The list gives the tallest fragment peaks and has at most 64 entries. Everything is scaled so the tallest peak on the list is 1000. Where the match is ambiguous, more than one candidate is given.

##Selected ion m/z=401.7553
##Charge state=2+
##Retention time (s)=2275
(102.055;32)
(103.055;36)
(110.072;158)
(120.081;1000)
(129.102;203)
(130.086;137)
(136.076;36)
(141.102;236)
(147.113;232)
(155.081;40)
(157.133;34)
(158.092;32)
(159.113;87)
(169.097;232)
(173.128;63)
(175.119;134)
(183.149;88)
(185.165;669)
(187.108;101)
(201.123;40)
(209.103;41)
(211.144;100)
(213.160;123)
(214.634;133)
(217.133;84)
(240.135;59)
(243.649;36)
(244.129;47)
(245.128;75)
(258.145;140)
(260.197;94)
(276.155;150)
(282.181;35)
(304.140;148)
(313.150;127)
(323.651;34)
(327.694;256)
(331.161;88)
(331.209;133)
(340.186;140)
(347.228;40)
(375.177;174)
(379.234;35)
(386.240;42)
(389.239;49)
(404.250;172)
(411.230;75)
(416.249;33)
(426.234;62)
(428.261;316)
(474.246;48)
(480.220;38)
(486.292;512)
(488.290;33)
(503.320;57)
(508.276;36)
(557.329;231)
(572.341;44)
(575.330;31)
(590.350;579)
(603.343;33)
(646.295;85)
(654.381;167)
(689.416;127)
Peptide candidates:
#1 LVSVGSIK, near certain, 99%
Chemical formula: C36H67N9O11
Monoisotopic mass: 801.4960 Da
Precursor mass error: +0.1 ppm
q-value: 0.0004
Protein match: Coatomer subunit alpha (alphaCOP, O77285)
Protein positions: 479-486
Fragment matches:
m/z 147.113: y1
m/z 260.197: y2
m/z 347.228: y3
m/z 404.250: y4
m/z 503.320: y5
m/z 590.350: y6
m/z 689.416: y7
m/z 213.160: b2
m/z 129.102: y1-H2O
m/z 130.086: y1-NH3
m/z 386.240: y4-H2O
m/z 486.292: y5-NH3
m/z 243.649: y5-NH3++
m/z 572.341: y6-H2O
m/z 282.181: b3-H2O
m/z 185.165: a2
m/z 240.135: internal-GSI-H2O
m/z 244.129: internal-SVG
m/z 258.145: internal-GSI
m/z 331.161: internal-SVGS

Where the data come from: The specimen is from Drosophila melanogaster. The protein sample was treated with trypsin for digestion. MS/MS on Q Exactive, fragmentation by HCD.